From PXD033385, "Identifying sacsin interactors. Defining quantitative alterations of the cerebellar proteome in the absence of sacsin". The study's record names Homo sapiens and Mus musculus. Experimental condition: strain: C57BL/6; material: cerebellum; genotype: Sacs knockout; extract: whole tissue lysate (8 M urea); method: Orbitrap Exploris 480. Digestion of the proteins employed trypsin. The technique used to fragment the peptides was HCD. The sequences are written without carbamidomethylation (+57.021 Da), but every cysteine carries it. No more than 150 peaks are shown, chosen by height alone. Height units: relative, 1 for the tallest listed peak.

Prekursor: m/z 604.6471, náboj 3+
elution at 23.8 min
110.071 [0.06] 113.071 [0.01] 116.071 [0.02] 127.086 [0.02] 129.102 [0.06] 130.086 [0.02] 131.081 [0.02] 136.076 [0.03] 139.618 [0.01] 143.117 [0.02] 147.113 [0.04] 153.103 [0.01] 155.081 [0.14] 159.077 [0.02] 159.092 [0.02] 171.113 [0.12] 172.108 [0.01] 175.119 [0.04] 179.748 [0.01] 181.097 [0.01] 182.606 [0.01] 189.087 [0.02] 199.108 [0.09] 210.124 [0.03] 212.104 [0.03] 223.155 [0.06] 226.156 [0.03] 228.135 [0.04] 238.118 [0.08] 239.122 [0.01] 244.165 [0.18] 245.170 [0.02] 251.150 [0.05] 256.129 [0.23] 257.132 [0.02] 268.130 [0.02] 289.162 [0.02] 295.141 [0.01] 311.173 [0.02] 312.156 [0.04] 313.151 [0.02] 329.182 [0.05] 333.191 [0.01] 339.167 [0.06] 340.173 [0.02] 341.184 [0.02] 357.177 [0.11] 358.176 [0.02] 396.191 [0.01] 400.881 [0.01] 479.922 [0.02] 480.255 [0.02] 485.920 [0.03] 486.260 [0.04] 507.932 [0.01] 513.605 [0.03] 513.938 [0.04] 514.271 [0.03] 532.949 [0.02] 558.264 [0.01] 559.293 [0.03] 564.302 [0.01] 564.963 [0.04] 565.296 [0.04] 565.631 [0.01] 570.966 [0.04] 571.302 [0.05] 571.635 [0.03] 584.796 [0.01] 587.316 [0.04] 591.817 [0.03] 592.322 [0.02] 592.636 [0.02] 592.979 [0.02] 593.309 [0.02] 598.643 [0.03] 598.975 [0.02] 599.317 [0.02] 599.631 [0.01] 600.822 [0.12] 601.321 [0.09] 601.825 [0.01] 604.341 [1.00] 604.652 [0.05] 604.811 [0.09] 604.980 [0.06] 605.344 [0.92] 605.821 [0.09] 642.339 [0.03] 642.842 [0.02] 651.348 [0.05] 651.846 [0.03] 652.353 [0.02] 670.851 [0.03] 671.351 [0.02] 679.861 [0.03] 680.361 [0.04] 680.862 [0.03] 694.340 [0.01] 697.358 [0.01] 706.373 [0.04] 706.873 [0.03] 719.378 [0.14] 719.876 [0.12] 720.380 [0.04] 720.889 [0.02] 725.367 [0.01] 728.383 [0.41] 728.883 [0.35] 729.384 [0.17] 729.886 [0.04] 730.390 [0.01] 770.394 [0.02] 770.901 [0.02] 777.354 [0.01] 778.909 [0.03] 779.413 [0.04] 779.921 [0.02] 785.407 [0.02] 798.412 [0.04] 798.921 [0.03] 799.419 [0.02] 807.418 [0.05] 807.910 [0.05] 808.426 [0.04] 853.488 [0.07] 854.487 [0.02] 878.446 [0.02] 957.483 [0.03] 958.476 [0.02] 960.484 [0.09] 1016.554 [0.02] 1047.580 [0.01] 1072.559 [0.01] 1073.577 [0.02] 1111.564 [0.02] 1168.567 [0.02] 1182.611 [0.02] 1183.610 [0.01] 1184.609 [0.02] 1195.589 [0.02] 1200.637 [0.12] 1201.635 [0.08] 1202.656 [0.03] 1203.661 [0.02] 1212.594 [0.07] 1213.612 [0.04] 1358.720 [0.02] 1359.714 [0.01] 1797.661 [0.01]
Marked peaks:
147.11 y1 +K
244.17 y2 +P
853.49 y8
1016.55 y9 +Y
1200.64 y11 +PS
600.82 y11++
651.35 y12++ +T
679.86 y13++ +G
728.38 y14++ +P
778.91 y15++ +T
807.42 y16++ +G
570.97 y17+++ +P
199.11 b2 +TP
256.13 b3 +G
357.18 b4 +T
1212.59 b12
129.10 y1-H2O
130.09 y1-NH3
226.16 y2-H2O
591.82 y11-H2O++
642.34 y12-H2O++
670.85 y13-H2O++
719.38 y14-H2O++
770.39 y15-NH3++
798.41 y16-H2O++
181.10 b2-H2O
238.12 b3-H2O
339.17 b4-H2O
725.37 b15-H2O++
171.11 a2
228.14 a3
329.18 a4
1184.61 a12
598.64 p-H2O+++
604.65 p+++
127.09 int. PG-CO
131.08 int. GT-CO
155.08 int. PG
159.08 int. GT
313.15 int. GTPG
136.08 imm(Y)
239.12 b3-H2O isotope
245.17 y2 isotope
257.13 b3 isotope
340.17 b4-H2O isotope
358.18 b4 isotope
571.30 y17+++ isotope
571.64 y17+++ 2nd isotope
592.32 y11-H2O++ isotope
598.98 p-H2O+++ isotope
601.32 y11++ isotope
601.83 y11++ 2nd isotope
642.84 y12-H2O++ isotope
651.85 y12++ isotope
652.35 y12++ 2nd isotope
671.35 y13-H2O++ isotope
680.36 y13++ isotope
680.86 y13++ 2nd isotope
719.88 y14-H2O++ isotope
720.38 y14-H2O++ 2nd isotope
728.88 y14++ isotope
729.38 y14++ 2nd isotope
729.89 y14++ 3rd isotope
770.90 y15-NH3++ isotope
779.41 y15++ isotope
779.92 y15++ 2nd isotope
854.49 y8 isotope
1201.64 y11 isotope
ID: TPGTPGTPSYPRTPGTPK
Certainty: secure
Molecular formula: C80H126N22O26
Mass error: -1.0 ppm
Backbone bonds with an ion: 12 of 17
Protein match: Microtubule-associated protein 2 (Map2, P20357)
Protein positions: 1617-1634
Organism: Mus musculus
Precursor neutral mass: 1810.919 Da